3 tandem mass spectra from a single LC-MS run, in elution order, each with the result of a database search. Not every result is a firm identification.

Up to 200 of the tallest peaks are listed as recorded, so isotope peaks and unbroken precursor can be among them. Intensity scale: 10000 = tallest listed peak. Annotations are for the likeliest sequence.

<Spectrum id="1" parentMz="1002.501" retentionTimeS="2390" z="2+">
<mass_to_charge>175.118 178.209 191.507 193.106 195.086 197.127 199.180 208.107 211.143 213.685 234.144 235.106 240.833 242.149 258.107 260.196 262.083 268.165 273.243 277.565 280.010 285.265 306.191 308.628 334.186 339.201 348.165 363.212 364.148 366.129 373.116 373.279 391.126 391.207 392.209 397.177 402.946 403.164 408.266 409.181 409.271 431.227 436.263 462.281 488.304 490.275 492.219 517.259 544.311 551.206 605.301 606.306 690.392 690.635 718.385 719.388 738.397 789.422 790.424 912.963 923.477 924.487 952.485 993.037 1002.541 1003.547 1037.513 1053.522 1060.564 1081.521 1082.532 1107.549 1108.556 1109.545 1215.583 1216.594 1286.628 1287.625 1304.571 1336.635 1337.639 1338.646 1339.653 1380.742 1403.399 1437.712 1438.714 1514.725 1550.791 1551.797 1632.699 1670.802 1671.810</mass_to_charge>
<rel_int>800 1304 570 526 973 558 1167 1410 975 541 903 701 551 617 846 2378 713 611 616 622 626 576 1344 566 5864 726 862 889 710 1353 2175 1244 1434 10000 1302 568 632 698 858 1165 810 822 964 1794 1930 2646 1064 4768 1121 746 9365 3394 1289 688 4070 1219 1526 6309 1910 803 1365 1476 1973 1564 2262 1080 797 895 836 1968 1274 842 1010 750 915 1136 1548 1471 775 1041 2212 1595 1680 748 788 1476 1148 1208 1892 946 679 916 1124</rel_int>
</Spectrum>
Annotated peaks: 391.21 [b4+], 605.30 [b6+], 789.42 [b8+], 334.19 [b3+], 718.39 [b7+], 606.31 [b6+ iso1], 490.28 [b5+], 260.20 [y2+], 952.49 [b9+], 1081.52 [b10+], 488.30 [y4+], 790.42 [b8+ iso1], 462.28 [a5+], 1286.63 [y11+], 738.40 [y6+], 924.49 [a9+], 1287.63 [y11+ iso1], 923.48 [y8+], 366.13 [int. SYD], 306.19 [a3+], 392.21 [b4+ iso1], 690.39 [a7+], 1082.53 [b10+ iso1], 373.28 [y3+], 719.39 [b7+ iso1], 1514.73 [y13+], 409.18 [int. HGVD], 1216.59 [y10+ iso1], 195.09 [int. GH], 1215.58 [y10+], 363.21 [a4+], 364.15 [int. AYE], 235.11 [int. AY], 197.13 [b2+]
Peptide candidates:
* (+26.02)-IGHGVDIAYEANSYDLLK, 90%

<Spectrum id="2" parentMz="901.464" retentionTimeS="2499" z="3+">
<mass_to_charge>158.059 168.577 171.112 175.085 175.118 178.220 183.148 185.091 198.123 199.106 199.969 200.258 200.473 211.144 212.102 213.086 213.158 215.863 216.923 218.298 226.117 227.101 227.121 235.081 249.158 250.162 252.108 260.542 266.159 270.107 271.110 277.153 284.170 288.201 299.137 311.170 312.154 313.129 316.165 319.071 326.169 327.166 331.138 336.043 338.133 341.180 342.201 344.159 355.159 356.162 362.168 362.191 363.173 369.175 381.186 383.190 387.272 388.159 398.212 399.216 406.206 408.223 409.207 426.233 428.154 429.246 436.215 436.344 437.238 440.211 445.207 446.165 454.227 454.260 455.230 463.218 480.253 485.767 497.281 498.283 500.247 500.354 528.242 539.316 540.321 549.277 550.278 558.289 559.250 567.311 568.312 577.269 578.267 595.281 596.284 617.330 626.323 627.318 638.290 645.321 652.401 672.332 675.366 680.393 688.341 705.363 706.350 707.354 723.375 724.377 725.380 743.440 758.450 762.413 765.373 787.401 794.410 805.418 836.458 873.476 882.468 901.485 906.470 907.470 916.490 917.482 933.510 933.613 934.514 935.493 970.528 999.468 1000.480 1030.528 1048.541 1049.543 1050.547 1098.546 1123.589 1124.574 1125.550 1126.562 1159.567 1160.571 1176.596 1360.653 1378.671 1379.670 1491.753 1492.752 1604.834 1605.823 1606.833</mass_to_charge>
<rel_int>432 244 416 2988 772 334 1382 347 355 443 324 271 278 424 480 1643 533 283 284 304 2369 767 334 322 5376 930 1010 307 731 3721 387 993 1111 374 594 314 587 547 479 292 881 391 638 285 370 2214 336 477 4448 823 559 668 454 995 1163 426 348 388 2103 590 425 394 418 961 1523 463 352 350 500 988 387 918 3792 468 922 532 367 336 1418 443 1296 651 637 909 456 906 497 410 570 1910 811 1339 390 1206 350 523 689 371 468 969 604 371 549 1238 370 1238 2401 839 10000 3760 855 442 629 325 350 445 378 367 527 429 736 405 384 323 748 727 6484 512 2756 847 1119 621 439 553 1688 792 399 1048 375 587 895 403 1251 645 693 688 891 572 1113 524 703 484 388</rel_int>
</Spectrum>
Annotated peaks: 723.38 [y6+], 933.51 [y8+], 249.16 [a2+], 355.16 [int. PQE], 454.23 [int. VPQE], 724.38 [y6+ iso1], 270.11 [int. GPD], 934.51 [y8+ iso1], 706.35 [y6-NH3+], 226.12 [int. PQ], 398.21 [y3+], 567.31 [int. PQEVL], 1048.54 [y9+], 213.09 [int. PD], 497.28 [y4+], 183.15 [int. PI-CO], 577.27 [int. PEVNH], 1159.57 [y10-NH3+], 705.36 [y6-H2O+], 680.39 [int. PQEVLL], 381.19 [y3-NH3+], 1491.75 [y12+], 284.17 [y2+], 1098.55 [b10+], 252.11 [int. NH], 369.18 [int. GPDV], 277.15 [b2+], 440.21 [int. DVPQ], 645.32 [b6+], 250.16 [a2+ iso1], 455.23 [int. VPQE iso1], 446.17 [int. W(+15.99)QD], 1378.67 [y11+], 326.17 [int. DPI], 725.38 [y6+ iso2], 707.35 [y6-NH3+ iso1], 356.16 [int. PQE iso1], 568.31 [int. PQEVL iso1], 1049.54 [y9+ iso1], 227.10 [int. PE], 916.49 [y8-NH3+], 266.16 [y2-H2O+], 1604.83 [y13+], 1176.60 [y10+], 626.32 [y5+], 1360.65 [y11-H2O+], 362.19 [y6++], 1160.57 [y10-NH3+ iso1], 331.14 [int. W(+15.99)Q], 528.24 [b5-H2O+], 999.47 [b9+], 399.22 [y3+ iso1], 312.15 [int. PDV], 1379.67 [y11+ iso1], 559.25 [int. LW(+15.99)QD], 1030.53 [y9-H2O+], 213.16 [int. VL], 836.46 [y7+], 1492.75 [y12+ iso1], 617.33 [a6+], 437.24 [int. PIPE], 316.17 [b3-H2O+], 429.25 [int. LLW(+15.99)], 199.11 [int. PE-CO], 498.28 [y4+ iso1], 1000.48 [b9+ iso1], 383.19 [int. LGPD], 211.14 [int. PI], 409.21 [int. PDVP], 171.11 [int. LG], 1050.55 [y9+ iso2], 578.27 [int. PEVNH iso1], 271.11 [int. GPD iso1], 794.41 [y13-NH3++], 480.25 [y4-NH3+], 198.12 [int. PQ-CO], 185.09 [int. PD-CO], 342.20 [int. EVL], 227.12 [int. PQ iso1]
Peptide candidates:
* YLGPDVPQEVLLW(+15.99)QDPIPEVNHK, 75%

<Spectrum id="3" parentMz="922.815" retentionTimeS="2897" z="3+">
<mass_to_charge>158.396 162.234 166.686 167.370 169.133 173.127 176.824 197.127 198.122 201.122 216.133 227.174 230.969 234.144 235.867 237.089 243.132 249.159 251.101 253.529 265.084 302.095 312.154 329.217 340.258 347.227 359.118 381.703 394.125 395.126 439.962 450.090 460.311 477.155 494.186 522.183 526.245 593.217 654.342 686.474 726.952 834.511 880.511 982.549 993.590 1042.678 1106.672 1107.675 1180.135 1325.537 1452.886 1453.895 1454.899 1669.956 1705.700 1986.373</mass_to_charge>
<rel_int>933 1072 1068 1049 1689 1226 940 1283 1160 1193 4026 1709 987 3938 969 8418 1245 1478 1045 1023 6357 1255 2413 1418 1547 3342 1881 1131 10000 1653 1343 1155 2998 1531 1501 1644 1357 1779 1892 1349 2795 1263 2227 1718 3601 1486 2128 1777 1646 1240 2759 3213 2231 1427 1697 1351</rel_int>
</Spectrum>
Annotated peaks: 394.13 [b3+], 237.09 [a2+], 265.08 [b2+], 216.13 [y2-H2O+], 234.14 [y2+], 347.23 [y3+], 1453.90 [y13+ iso1], 460.31 [y4+], 726.95 [y13++], 1452.89 [y13+], 312.15 [int. PVD], 1454.90 [y13+ iso2], 654.34 [int. PVDVDK], 359.12 [int. GADD], 593.22 [b6+], 227.17 [int. LL], 169.13 [int. PV-CO], 395.13 [b3+ iso1], 522.18 [b5+], 340.26 [int. LLL], 494.19 [a5+], 1042.68 [y9+], 329.22 [y3-H2O+], 526.25 [int. PVDVD], 686.47 [y6+], 197.13 [int. PV], 834.51 [y15++], 302.10 [int. ADD], 243.13 [int. LE], 173.13 [int. IS-CO], 201.12 [int. IS]
Peptide candidates:
* C(+47.98)LEAGADDYISKPVDVDKLLLILSK, 40%

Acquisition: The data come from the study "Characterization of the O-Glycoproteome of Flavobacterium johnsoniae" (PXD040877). The sample is from Flavobacterium johnsoniae UW101. Cells fractionated into membrane, soluble and culture fluid; SDS-PAGE, 12 gel bands excised, in-gel trypsin digestion; label-free LC-MS/MS on Orbitrap Fusion Lumos. Recorded for this sample: strain: UW101; material: soluble fraction; extract: SDS-PAGE gel bands, trypsin digest. The peptides result from digestion with trypsin. Analysis was carried out on Orbitrap Fusion Lumos.